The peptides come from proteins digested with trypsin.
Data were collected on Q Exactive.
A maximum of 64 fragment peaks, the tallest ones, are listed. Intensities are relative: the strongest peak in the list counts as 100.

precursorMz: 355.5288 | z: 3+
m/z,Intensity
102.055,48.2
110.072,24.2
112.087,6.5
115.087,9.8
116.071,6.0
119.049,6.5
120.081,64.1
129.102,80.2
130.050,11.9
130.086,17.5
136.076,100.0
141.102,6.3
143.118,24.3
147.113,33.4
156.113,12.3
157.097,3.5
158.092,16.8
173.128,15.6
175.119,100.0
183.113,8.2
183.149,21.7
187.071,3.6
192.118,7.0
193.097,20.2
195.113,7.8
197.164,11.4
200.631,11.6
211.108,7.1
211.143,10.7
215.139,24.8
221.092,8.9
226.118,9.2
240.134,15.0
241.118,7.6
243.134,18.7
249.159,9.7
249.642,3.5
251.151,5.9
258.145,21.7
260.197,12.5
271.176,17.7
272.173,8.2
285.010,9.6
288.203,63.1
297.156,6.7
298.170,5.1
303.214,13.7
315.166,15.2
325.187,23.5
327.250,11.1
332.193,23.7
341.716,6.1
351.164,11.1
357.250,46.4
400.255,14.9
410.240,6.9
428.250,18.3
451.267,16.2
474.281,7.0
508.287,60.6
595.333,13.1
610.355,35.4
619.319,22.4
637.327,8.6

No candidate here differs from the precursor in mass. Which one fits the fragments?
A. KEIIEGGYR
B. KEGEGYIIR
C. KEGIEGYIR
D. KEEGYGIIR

KEGIEGYIR, option C.

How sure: 0.99
Peak labels:
102.055: imm E
112.087: imm R-17
136.076: imm Y
158.092: y1-17
175.119: y1
240.134: b2-18
241.118: b2-17
258.145: b2
271.176: y2-17
288.203: y2
297.156: b3-18
315.166: b3
400.255: a4
410.240: b4-18
428.250: b4
451.267: y3
508.287: y4
619.319: y5-18
637.327: y5